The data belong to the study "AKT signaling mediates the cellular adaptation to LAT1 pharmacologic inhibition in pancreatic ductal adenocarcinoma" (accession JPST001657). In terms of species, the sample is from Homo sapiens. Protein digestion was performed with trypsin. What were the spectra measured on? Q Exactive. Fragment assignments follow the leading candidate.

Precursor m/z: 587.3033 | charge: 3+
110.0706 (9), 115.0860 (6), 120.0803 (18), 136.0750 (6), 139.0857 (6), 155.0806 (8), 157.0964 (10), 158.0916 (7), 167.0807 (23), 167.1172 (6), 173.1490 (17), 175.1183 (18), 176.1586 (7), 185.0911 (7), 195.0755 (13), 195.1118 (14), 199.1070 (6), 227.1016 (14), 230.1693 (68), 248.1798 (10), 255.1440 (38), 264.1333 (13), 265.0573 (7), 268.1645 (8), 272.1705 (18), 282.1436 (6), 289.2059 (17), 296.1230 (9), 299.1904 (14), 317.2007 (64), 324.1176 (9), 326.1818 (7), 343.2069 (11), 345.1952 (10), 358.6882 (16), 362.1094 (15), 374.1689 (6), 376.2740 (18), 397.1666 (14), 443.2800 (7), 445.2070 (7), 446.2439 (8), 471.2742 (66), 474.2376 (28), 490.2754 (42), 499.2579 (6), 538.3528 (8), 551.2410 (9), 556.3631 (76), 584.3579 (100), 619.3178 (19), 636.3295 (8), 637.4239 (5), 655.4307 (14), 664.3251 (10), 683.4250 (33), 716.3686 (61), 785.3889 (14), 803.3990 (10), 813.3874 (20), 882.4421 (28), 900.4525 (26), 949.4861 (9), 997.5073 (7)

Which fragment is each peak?
175.1183 is y1 | 272.1705 is y2 | 343.2069 is y3 | 490.2754 is y4 | 619.3178 is y5 | 716.3686 is y6 | 358.6882 is y6^2+ | 317.2007 is b1 | 471.2742 is b3 | 584.3579 is b4 | 683.4250 is b5 | 158.0916 is y1-NH3 | 255.1440 is y2-NH3 | 326.1818 is y3-NH3 | 785.3889 is y7-H3PO4 | 882.4421 is y8-H3PO4 | 289.2059 is a1 | 443.2800 is a3 | 556.3631 is a4 | 655.4307 is a5 | 155.0806 is internal PG | 167.1172 is internal PP-CO | 195.1118 is internal PP | 199.1070 is internal PE-CO | 227.1016 is internal PE | 265.0573 is internal PS(ph) | 268.1645 is internal PGL | 362.1094 is internal PPS(ph) | 374.1689 is internal PEF | 445.2070 is internal PEFA | 120.0803 is immonium F | 230.1693 is tag ion

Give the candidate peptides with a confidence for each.
(tmt)-SPGLVPPS(ph)PEFAPR
Match confidence: 99%
Other contenders: none close

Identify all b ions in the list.
b1, b3, b4 and b5.

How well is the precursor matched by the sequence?
Using the theoretical m/z of 587.3042, one obtains an error of -1.6 ppm.

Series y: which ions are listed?
y1, y2, y3, y4, y5 and y6.

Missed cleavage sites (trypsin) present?
There are none.